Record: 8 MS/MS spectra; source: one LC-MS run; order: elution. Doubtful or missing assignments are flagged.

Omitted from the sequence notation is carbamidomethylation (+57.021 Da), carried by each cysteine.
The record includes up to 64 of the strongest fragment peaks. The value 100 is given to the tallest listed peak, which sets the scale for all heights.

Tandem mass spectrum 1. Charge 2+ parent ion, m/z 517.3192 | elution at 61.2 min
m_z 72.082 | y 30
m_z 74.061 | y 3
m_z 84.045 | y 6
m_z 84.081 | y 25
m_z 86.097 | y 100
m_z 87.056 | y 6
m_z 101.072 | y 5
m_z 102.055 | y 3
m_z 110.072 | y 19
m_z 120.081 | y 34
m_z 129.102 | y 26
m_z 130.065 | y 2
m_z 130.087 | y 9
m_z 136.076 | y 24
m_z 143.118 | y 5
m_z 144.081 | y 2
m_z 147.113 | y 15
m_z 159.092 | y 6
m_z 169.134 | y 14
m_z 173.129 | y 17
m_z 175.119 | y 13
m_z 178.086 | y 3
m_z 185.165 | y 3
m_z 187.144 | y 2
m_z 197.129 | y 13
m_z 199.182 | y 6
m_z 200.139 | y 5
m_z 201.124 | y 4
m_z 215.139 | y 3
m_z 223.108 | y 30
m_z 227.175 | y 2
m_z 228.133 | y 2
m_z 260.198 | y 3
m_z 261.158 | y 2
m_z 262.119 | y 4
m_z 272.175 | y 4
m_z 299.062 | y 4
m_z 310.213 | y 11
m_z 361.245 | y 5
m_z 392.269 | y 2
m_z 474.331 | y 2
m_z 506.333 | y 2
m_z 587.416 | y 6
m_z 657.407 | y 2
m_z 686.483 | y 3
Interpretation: SYPVIITIK
Estimated confidence: 99%
Other contenders: none in contention
Fragment matches:
m_z 72.082 | y 30 | assignment V immonium
m_z 74.061 | y 3 | assignment T immonium
m_z 84.045 | y 6 | assignment ?
m_z 84.081 | y 25 | assignment K-NH3 immonium
m_z 86.097 | y 100 | assignment L/I immonium
m_z 87.056 | y 6 | assignment ?
m_z 101.072 | y 5 | assignment ?
m_z 102.055 | y 3 | assignment ?
m_z 110.072 | y 19 | assignment ?
m_z 120.081 | y 34 | assignment ?
m_z 129.102 | y 26 | assignment y1-H2O
m_z 130.065 | y 2 | assignment ?
m_z 130.087 | y 9 | assignment y1-NH3
m_z 136.076 | y 24 | assignment Y immonium
m_z 143.118 | y 5 | assignment ?
m_z 144.081 | y 2 | assignment ?
m_z 147.113 | y 15 | assignment y1
m_z 159.092 | y 6 | assignment ?
m_z 169.134 | y 14 | assignment int(PV-CO)
m_z 173.129 | y 17 | assignment ?
m_z 175.119 | y 13 | assignment ?
m_z 178.086 | y 3 | assignment ?
m_z 185.165 | y 3 | assignment ?
m_z 187.144 | y 2 | assignment int(IT-CO)
m_z 197.129 | y 13 | assignment int(PV)
m_z 199.182 | y 6 | assignment int(II-CO)
m_z 200.139 | y 5 | assignment ?
m_z 201.124 | y 4 | assignment ?
m_z 215.139 | y 3 | assignment int(IT)
m_z 223.108 | y 30 | assignment a2
m_z 227.175 | y 2 | assignment int(II)
m_z 228.133 | y 2 | assignment ?
m_z 260.198 | y 3 | assignment y2
m_z 261.158 | y 2 | assignment ?
m_z 262.119 | y 4 | assignment ?
m_z 272.175 | y 4 | assignment ?
m_z 299.062 | y 4 | assignment ?
m_z 310.213 | y 11 | assignment int(PVI)
m_z 361.245 | y 5 | assignment y3
m_z 392.269 | y 2 | assignment y7++
m_z 474.331 | y 2 | assignment y4
m_z 506.333 | y 2 | assignment ?
m_z 587.416 | y 6 | assignment y5
m_z 657.407 | y 2 | assignment ?
m_z 686.483 | y 3 | assignment y6

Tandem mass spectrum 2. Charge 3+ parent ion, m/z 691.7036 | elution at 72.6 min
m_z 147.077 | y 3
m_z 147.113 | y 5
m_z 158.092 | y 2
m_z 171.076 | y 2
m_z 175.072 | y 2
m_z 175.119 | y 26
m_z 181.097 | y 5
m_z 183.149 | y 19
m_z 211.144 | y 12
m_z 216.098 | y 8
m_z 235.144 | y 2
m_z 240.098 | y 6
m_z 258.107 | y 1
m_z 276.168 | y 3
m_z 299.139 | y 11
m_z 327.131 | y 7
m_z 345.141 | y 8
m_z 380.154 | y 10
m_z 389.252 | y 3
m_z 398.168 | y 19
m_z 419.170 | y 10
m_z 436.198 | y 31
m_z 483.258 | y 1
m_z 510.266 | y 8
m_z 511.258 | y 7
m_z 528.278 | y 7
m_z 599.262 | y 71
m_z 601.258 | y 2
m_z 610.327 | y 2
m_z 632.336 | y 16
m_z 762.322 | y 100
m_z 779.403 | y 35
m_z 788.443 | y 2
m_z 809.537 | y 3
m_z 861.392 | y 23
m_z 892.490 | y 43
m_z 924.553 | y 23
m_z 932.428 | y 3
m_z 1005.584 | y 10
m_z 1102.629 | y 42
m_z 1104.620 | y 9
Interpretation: QQTGLVSQEPILFNETIR
Estimated confidence: 90%
Other contenders: none in contention
Fragment matches:
m_z 147.077 | y 3 | assignment ?
m_z 147.113 | y 5 | assignment ?
m_z 158.092 | y 2 | assignment y1-NH3
m_z 171.076 | y 2 | assignment ?
m_z 175.072 | y 2 | assignment ?
m_z 175.119 | y 26 | assignment y1
m_z 181.097 | y 5 | assignment ?
m_z 183.149 | y 19 | assignment ?
m_z 211.144 | y 12 | assignment ?
m_z 216.098 | y 8 | assignment ?
m_z 235.144 | y 2 | assignment ?
m_z 240.098 | y 6 | assignment b2-NH3
m_z 258.107 | y 1 | assignment ?
m_z 276.168 | y 3 | assignment ?
m_z 299.139 | y 11 | assignment ?
m_z 327.131 | y 7 | assignment int(SQE-H2O)
m_z 345.141 | y 8 | assignment int(SQE)
m_z 380.154 | y 10 | assignment ?
m_z 389.252 | y 3 | assignment y3
m_z 398.168 | y 19 | assignment b4-NH3
m_z 419.170 | y 10 | assignment ?
m_z 436.198 | y 31 | assignment ?
m_z 483.258 | y 1 | assignment ?
m_z 510.266 | y 8 | assignment b5-H2O
m_z 511.258 | y 7 | assignment ?
m_z 528.278 | y 7 | assignment b5
m_z 599.262 | y 71 | assignment ?
m_z 601.258 | y 2 | assignment ?
m_z 610.327 | y 2 | assignment ?
m_z 632.336 | y 16 | assignment y5
m_z 762.322 | y 100 | assignment ?
m_z 779.403 | y 35 | assignment y6
m_z 788.443 | y 2 | assignment ?
m_z 809.537 | y 3 | assignment ?
m_z 861.392 | y 23 | assignment ?
m_z 892.490 | y 43 | assignment y7
m_z 924.553 | y 23 | assignment ?
m_z 932.428 | y 3 | assignment ?
m_z 1005.584 | y 10 | assignment ?
m_z 1102.629 | y 42 | assignment y9
m_z 1104.620 | y 9 | assignment ?

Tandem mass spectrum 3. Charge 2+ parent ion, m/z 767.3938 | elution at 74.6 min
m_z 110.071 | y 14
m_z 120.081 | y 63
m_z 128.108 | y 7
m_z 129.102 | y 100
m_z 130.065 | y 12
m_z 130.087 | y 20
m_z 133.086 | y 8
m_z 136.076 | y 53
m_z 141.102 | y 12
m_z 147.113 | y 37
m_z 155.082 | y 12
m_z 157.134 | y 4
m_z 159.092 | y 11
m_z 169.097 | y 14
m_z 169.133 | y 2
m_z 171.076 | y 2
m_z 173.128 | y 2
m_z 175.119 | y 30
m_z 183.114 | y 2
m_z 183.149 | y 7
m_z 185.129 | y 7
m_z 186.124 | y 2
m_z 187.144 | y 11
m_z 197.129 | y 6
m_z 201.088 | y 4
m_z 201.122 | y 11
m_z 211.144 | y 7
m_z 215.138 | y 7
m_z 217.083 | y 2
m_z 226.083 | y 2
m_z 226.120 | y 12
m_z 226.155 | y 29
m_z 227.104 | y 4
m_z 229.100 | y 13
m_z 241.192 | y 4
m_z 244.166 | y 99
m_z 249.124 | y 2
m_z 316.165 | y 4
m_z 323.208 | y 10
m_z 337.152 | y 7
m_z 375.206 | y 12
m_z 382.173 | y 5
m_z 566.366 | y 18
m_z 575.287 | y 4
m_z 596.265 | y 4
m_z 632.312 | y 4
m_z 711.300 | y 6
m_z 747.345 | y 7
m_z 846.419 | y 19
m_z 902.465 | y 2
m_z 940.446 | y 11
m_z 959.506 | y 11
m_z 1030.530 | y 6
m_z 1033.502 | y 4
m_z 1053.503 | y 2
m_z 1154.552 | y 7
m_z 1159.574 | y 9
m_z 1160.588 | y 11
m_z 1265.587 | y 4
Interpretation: KGPAFMDVLAEMPK
Estimated confidence: 99%
Other contenders: none in contention
Fragment matches:
m_z 110.071 | y 14 | assignment ?
m_z 120.081 | y 63 | assignment F immonium
m_z 128.108 | y 7 | assignment ?
m_z 129.102 | y 100 | assignment y1-H2O
m_z 130.065 | y 12 | assignment ?
m_z 130.087 | y 20 | assignment y1-NH3
m_z 133.086 | y 8 | assignment ?
m_z 136.076 | y 53 | assignment ?
m_z 141.102 | y 12 | assignment ?
m_z 147.113 | y 37 | assignment y1
m_z 155.082 | y 12 | assignment ?
m_z 157.134 | y 4 | assignment ?
m_z 159.092 | y 11 | assignment ?
m_z 169.097 | y 14 | assignment b2-NH3
m_z 169.133 | y 2 | assignment ?
m_z 171.076 | y 2 | assignment ?
m_z 173.128 | y 2 | assignment ?
m_z 175.119 | y 30 | assignment ?
m_z 183.114 | y 2 | assignment ?
m_z 183.149 | y 7 | assignment ?
m_z 185.129 | y 7 | assignment ?
m_z 186.124 | y 2 | assignment b2
m_z 187.144 | y 11 | assignment ?
m_z 197.129 | y 6 | assignment ?
m_z 201.088 | y 4 | assignment ?
m_z 201.122 | y 11 | assignment ?
m_z 211.144 | y 7 | assignment ?
m_z 215.138 | y 7 | assignment ?
m_z 217.083 | y 2 | assignment ?
m_z 226.083 | y 2 | assignment ?
m_z 226.120 | y 12 | assignment int(GPA)
m_z 226.155 | y 29 | assignment y2-H2O
m_z 227.104 | y 4 | assignment ?
m_z 229.100 | y 13 | assignment ?
m_z 241.192 | y 4 | assignment ?
m_z 244.166 | y 99 | assignment y2
m_z 249.124 | y 2 | assignment ?
m_z 316.165 | y 4 | assignment int(PAF)
m_z 323.208 | y 10 | assignment ?
m_z 337.152 | y 7 | assignment ?
m_z 375.206 | y 12 | assignment y3
m_z 382.173 | y 5 | assignment ?
m_z 566.366 | y 18 | assignment ?
m_z 575.287 | y 4 | assignment y5
m_z 596.265 | y 4 | assignment ?
m_z 632.312 | y 4 | assignment b6
m_z 711.300 | y 6 | assignment ?
m_z 747.345 | y 7 | assignment b7
m_z 846.419 | y 19 | assignment b8
m_z 902.465 | y 2 | assignment y8
m_z 940.446 | y 11 | assignment ?
m_z 959.506 | y 11 | assignment b9
m_z 1030.530 | y 6 | assignment b10
m_z 1033.502 | y 4 | assignment y9
m_z 1053.503 | y 2 | assignment ?
m_z 1154.552 | y 7 | assignment ?
m_z 1159.574 | y 9 | assignment b11
m_z 1160.588 | y 11 | assignment b11 isotope
m_z 1265.587 | y 4 | assignment ?

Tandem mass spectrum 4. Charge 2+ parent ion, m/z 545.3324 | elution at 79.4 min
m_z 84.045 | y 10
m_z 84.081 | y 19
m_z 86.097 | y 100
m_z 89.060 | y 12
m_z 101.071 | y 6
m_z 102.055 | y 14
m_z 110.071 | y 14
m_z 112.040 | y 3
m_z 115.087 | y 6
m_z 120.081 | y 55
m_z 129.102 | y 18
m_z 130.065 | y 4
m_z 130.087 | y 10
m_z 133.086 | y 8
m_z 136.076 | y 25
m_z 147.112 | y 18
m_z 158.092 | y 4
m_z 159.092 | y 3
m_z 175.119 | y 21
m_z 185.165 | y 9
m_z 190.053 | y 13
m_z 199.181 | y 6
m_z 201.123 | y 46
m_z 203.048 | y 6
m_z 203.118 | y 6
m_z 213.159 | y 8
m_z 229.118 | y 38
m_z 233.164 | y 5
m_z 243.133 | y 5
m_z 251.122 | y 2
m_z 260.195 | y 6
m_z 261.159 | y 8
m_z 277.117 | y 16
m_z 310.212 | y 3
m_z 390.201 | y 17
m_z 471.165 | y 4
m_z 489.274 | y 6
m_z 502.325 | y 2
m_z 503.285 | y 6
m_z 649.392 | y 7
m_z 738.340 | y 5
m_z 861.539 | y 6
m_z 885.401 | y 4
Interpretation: VEVLFELIK
Estimated confidence: 99%
Other contenders: none in contention
Fragment matches:
m_z 84.045 | y 10 | assignment E-H2O immonium
m_z 84.081 | y 19 | assignment K-NH3 immonium
m_z 86.097 | y 100 | assignment L/I immonium
m_z 89.060 | y 12 | assignment ?
m_z 101.071 | y 6 | assignment ?
m_z 102.055 | y 14 | assignment E immonium
m_z 110.071 | y 14 | assignment ?
m_z 112.040 | y 3 | assignment ?
m_z 115.087 | y 6 | assignment ?
m_z 120.081 | y 55 | assignment F immonium
m_z 129.102 | y 18 | assignment y1-H2O
m_z 130.065 | y 4 | assignment ?
m_z 130.087 | y 10 | assignment y1-NH3
m_z 133.086 | y 8 | assignment ?
m_z 136.076 | y 25 | assignment ?
m_z 147.112 | y 18 | assignment y1
m_z 158.092 | y 4 | assignment ?
m_z 159.092 | y 3 | assignment ?
m_z 175.119 | y 21 | assignment ?
m_z 185.165 | y 9 | assignment int(VL-CO)
m_z 190.053 | y 13 | assignment ?
m_z 199.181 | y 6 | assignment ?
m_z 201.123 | y 46 | assignment a2
m_z 203.048 | y 6 | assignment ?
m_z 203.118 | y 6 | assignment ?
m_z 213.159 | y 8 | assignment int(VL)
m_z 229.118 | y 38 | assignment b2
m_z 233.164 | y 5 | assignment int(LF-CO)
m_z 243.133 | y 5 | assignment int(EL)
m_z 251.122 | y 2 | assignment ?
m_z 260.195 | y 6 | assignment y2
m_z 261.159 | y 8 | assignment int(LF)
m_z 277.117 | y 16 | assignment int(FE)
m_z 310.212 | y 3 | assignment ?
m_z 390.201 | y 17 | assignment int(LFE)
m_z 471.165 | y 4 | assignment ?
m_z 489.274 | y 6 | assignment ?
m_z 502.325 | y 2 | assignment y4
m_z 503.285 | y 6 | assignment int(LFEL)
m_z 649.392 | y 7 | assignment y5
m_z 738.340 | y 5 | assignment ?
m_z 861.539 | y 6 | assignment y7
m_z 885.401 | y 4 | assignment ?

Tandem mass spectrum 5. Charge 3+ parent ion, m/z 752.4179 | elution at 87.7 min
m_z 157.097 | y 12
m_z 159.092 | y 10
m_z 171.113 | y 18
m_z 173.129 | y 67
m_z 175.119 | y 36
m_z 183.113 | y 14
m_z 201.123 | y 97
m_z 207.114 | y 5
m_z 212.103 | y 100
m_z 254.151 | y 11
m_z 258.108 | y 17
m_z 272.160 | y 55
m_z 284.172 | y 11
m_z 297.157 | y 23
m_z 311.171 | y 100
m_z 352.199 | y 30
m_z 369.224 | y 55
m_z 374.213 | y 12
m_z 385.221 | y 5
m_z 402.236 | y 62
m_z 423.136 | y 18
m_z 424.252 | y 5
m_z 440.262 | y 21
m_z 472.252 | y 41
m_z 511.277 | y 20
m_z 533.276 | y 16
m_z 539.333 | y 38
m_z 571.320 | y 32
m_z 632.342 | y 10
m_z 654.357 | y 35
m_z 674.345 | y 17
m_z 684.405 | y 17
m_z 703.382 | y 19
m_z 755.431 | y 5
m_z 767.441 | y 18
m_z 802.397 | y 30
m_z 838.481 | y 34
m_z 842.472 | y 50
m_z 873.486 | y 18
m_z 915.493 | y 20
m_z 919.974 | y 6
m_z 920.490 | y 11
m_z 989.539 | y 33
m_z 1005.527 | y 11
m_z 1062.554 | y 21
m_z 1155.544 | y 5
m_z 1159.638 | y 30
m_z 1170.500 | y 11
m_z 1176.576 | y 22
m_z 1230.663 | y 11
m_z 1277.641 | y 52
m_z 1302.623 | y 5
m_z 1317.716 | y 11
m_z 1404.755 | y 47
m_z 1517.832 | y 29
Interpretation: GVLSAPNVISSAGLFSAIVSTHK
Estimated confidence: 99%
Other contenders: none in contention
Fragment matches:
m_z 157.097 | y 12 | assignment b2
m_z 159.092 | y 10 | assignment ?
m_z 171.113 | y 18 | assignment ?
m_z 173.129 | y 67 | assignment ?
m_z 175.119 | y 36 | assignment ?
m_z 183.113 | y 14 | assignment ?
m_z 201.123 | y 97 | assignment ?
m_z 207.114 | y 5 | assignment ?
m_z 212.103 | y 100 | assignment ?
m_z 254.151 | y 11 | assignment ?
m_z 258.108 | y 17 | assignment ?
m_z 272.160 | y 55 | assignment ?
m_z 284.172 | y 11 | assignment y2
m_z 297.157 | y 23 | assignment ?
m_z 311.171 | y 100 | assignment int(PNV)
m_z 352.199 | y 30 | assignment ?
m_z 369.224 | y 55 | assignment y7-H2O++
m_z 374.213 | y 12 | assignment ?
m_z 385.221 | y 5 | assignment y3
m_z 402.236 | y 62 | assignment ?
m_z 423.136 | y 18 | assignment ?
m_z 424.252 | y 5 | assignment int(PNVI)
m_z 440.262 | y 21 | assignment ?
m_z 472.252 | y 41 | assignment y4
m_z 511.277 | y 20 | assignment ?
m_z 533.276 | y 16 | assignment ?
m_z 539.333 | y 38 | assignment ?
m_z 571.320 | y 32 | assignment y5
m_z 632.342 | y 10 | assignment ?
m_z 654.357 | y 35 | assignment ?
m_z 674.345 | y 17 | assignment ?
m_z 684.405 | y 17 | assignment y6
m_z 703.382 | y 19 | assignment ?
m_z 755.431 | y 5 | assignment y7
m_z 767.441 | y 18 | assignment ?
m_z 802.397 | y 30 | assignment ?
m_z 838.481 | y 34 | assignment ?
m_z 842.472 | y 50 | assignment y8
m_z 873.486 | y 18 | assignment ?
m_z 915.493 | y 20 | assignment ?
m_z 919.974 | y 6 | assignment ?
m_z 920.490 | y 11 | assignment ?
m_z 989.539 | y 33 | assignment y9
m_z 1005.527 | y 11 | assignment ?
m_z 1062.554 | y 21 | assignment ?
m_z 1155.544 | y 5 | assignment ?
m_z 1159.638 | y 30 | assignment y11
m_z 1170.500 | y 11 | assignment ?
m_z 1176.576 | y 22 | assignment ?
m_z 1230.663 | y 11 | assignment ?
m_z 1277.641 | y 52 | assignment ?
m_z 1302.623 | y 5 | assignment ?
m_z 1317.716 | y 11 | assignment y13
m_z 1404.755 | y 47 | assignment y14
m_z 1517.832 | y 29 | assignment y15
Apparently also in the isolation window: SLAVACFDISQFIQYHAAGR [z=3] - y1 (175.119), b2 (201.123), b3 (272.160), y4 (374.213), y5 (511.277), y7 (802.397), y9 (1062.554), y11 (1277.641)

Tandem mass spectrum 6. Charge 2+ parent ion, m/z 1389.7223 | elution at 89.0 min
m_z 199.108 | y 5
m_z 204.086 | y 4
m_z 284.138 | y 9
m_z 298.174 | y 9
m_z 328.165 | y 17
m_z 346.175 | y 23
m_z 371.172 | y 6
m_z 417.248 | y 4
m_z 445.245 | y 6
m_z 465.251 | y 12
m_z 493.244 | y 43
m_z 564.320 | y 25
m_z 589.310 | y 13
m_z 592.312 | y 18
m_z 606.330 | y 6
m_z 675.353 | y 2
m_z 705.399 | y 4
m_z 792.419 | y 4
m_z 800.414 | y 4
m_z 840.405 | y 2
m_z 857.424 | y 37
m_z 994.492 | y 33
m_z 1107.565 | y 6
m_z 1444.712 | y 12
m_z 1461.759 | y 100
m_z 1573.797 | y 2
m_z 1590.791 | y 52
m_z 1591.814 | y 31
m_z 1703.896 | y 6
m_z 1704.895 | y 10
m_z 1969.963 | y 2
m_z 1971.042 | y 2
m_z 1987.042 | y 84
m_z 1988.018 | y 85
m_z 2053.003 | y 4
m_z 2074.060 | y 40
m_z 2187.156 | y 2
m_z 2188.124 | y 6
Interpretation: VPTFFISPWIEPGTVIHGPNGPYPR
Estimated confidence: 50%
Other contenders: VPTFFISPWIEPGTVLHGPNGPYPR (prob. 50%)
The I/L forms fit the peaks equally well.
Fragment matches under the best match:
m_z 199.108 | y 5 | assignment int(PT)
m_z 204.086 | y 4 | assignment ?
m_z 284.138 | y 9 | assignment int(PW)
m_z 298.174 | y 9 | assignment b3
m_z 328.165 | y 17 | assignment int(PTF-H2O)
m_z 346.175 | y 23 | assignment int(PTF)
m_z 371.172 | y 6 | assignment int(SPW)
m_z 417.248 | y 4 | assignment a4
m_z 445.245 | y 6 | assignment b4
m_z 465.251 | y 12 | assignment ?
m_z 493.244 | y 43 | assignment int(PTFF)
m_z 564.320 | y 25 | assignment a5
m_z 589.310 | y 13 | assignment y5
m_z 592.312 | y 18 | assignment b5
m_z 606.330 | y 6 | assignment int(PTFFI)
m_z 675.353 | y 2 | assignment ?
m_z 705.399 | y 4 | assignment b6
m_z 792.419 | y 4 | assignment b7
m_z 800.414 | y 4 | assignment y7
m_z 840.405 | y 2 | assignment y8-NH3
m_z 857.424 | y 37 | assignment y8
m_z 994.492 | y 33 | assignment y9
m_z 1107.565 | y 6 | assignment y10
m_z 1444.712 | y 12 | assignment y14-NH3
m_z 1461.759 | y 100 | assignment y14
m_z 1573.797 | y 2 | assignment y15-NH3
m_z 1590.791 | y 52 | assignment y15
m_z 1591.814 | y 31 | assignment ?
m_z 1703.896 | y 6 | assignment y16
m_z 1704.895 | y 10 | assignment y16 isotope
m_z 1969.963 | y 2 | assignment y18-NH3
m_z 1971.042 | y 2 | assignment ?
m_z 1987.042 | y 84 | assignment y18
m_z 1988.018 | y 85 | assignment ?
m_z 2053.003 | y 4 | assignment ?
m_z 2074.060 | y 40 | assignment y19
m_z 2187.156 | y 2 | assignment y20
m_z 2188.124 | y 6 | assignment ?

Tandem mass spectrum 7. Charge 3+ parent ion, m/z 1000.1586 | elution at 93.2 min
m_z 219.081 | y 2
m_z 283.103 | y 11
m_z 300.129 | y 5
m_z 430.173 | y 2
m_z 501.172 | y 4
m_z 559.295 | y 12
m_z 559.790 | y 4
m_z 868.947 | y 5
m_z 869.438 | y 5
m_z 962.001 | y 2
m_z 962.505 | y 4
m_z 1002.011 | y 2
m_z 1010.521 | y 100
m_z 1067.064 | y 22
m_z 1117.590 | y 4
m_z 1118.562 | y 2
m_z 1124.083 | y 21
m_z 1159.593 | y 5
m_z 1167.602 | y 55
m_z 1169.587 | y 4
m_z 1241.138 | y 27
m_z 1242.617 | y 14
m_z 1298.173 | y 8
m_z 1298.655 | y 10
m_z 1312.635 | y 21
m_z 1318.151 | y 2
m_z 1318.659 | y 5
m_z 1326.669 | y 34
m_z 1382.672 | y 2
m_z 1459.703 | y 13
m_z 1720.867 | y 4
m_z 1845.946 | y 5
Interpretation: SMQGNFSNLPSVFLFPDREVLCLGDR
Estimated confidence: 90%
Other contenders: none in contention
Fragment matches:
m_z 219.081 | y 2 | assignment b2
m_z 283.103 | y 11 | assignment ?
m_z 300.129 | y 5 | assignment int(QGN)
m_z 430.173 | y 2 | assignment ?
m_z 501.172 | y 4 | assignment b5-NH3
m_z 559.295 | y 12 | assignment y9++
m_z 559.790 | y 4 | assignment ?
m_z 868.947 | y 5 | assignment y14++
m_z 869.438 | y 5 | assignment ?
m_z 962.001 | y 2 | assignment y16++
m_z 962.505 | y 4 | assignment y16++ isotope
m_z 1002.011 | y 2 | assignment y17-NH3++
m_z 1010.521 | y 100 | assignment y17++
m_z 1067.064 | y 22 | assignment y18++
m_z 1117.590 | y 4 | assignment y9
m_z 1118.562 | y 2 | assignment ?
m_z 1124.083 | y 21 | assignment y19++
m_z 1159.593 | y 5 | assignment ?
m_z 1167.602 | y 55 | assignment y20++
m_z 1169.587 | y 4 | assignment ?
m_z 1241.138 | y 27 | assignment y21++
m_z 1242.617 | y 14 | assignment ?
m_z 1298.173 | y 8 | assignment y22++
m_z 1298.655 | y 10 | assignment ?
m_z 1312.635 | y 21 | assignment y11-NH3
m_z 1318.151 | y 2 | assignment b23-NH3++
m_z 1318.659 | y 5 | assignment b23-NH3++ isotope
m_z 1326.669 | y 34 | assignment b23++
m_z 1382.672 | y 2 | assignment ?
m_z 1459.703 | y 13 | assignment y12-NH3
m_z 1720.867 | y 4 | assignment ?
m_z 1845.946 | y 5 | assignment ?

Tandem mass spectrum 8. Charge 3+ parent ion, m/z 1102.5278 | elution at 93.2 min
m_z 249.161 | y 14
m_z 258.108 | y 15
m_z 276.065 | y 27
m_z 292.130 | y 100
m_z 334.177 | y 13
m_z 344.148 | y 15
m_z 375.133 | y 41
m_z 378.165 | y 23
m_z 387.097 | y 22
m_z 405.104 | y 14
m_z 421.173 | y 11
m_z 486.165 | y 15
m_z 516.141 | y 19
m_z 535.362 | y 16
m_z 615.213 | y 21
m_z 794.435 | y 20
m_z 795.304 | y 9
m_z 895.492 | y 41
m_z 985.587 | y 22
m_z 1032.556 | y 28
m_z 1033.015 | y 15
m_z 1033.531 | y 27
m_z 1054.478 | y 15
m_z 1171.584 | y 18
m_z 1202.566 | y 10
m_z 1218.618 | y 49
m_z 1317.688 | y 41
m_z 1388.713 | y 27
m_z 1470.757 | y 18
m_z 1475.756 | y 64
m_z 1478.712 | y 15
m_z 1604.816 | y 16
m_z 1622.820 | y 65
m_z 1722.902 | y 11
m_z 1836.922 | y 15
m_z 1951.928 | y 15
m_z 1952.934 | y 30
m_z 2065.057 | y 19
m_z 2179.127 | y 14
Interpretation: AVYQECDVYLLDDVFSAVDAHTGSDIFKK
Estimated confidence: 90%
Other contenders: none in contention
Fragment matches:
m_z 249.161 | y 14 | assignment ?
m_z 258.108 | y 15 | assignment int(QE)
m_z 276.065 | y 27 | assignment int(CD)
m_z 292.130 | y 100 | assignment int(YQ)
m_z 334.177 | y 13 | assignment b3
m_z 344.148 | y 15 | assignment int(LDD)
m_z 375.133 | y 41 | assignment int(CDV)
m_z 378.165 | y 23 | assignment int(DVY)
m_z 387.097 | y 22 | assignment ?
m_z 405.104 | y 14 | assignment ?
m_z 421.173 | y 11 | assignment int(YQE)
m_z 486.165 | y 15 | assignment ?
m_z 516.141 | y 19 | assignment ?
m_z 535.362 | y 16 | assignment y4
m_z 615.213 | y 21 | assignment ?
m_z 794.435 | y 20 | assignment y7
m_z 795.304 | y 9 | assignment ?
m_z 895.492 | y 41 | assignment y8
m_z 985.587 | y 22 | assignment ?
m_z 1032.556 | y 28 | assignment y9
m_z 1033.015 | y 15 | assignment y19++
m_z 1033.531 | y 27 | assignment ?
m_z 1054.478 | y 15 | assignment ?
m_z 1171.584 | y 18 | assignment ?
m_z 1202.566 | y 10 | assignment ?
m_z 1218.618 | y 49 | assignment y11
m_z 1317.688 | y 41 | assignment y12
m_z 1388.713 | y 27 | assignment y13
m_z 1470.757 | y 18 | assignment ?
m_z 1475.756 | y 64 | assignment y14
m_z 1478.712 | y 15 | assignment ?
m_z 1604.816 | y 16 | assignment y15-H2O
m_z 1622.820 | y 65 | assignment y15
m_z 1722.902 | y 11 | assignment ?
m_z 1836.922 | y 15 | assignment y17
m_z 1951.928 | y 15 | assignment y18
m_z 1952.934 | y 30 | assignment y18 isotope
m_z 2065.057 | y 19 | assignment y19
m_z 2179.127 | y 14 | assignment ?

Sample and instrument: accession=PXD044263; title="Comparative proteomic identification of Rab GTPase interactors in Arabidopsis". Sample organism: Arabidopsis thaliana. Conditions of this sample: strain: Col-0; material: roots; treatment: naphthyl acetic acid; dose: 5 µM; time: 3 days after treatment (17 days growth); medium: 0.3x Murashige and Skoog, 1% sucrose, liquid; extract: anti-GFP co-immunoprecipitation of crosslinked microsomes. Proteolysis: trypsin. Recorded on Q Exactive.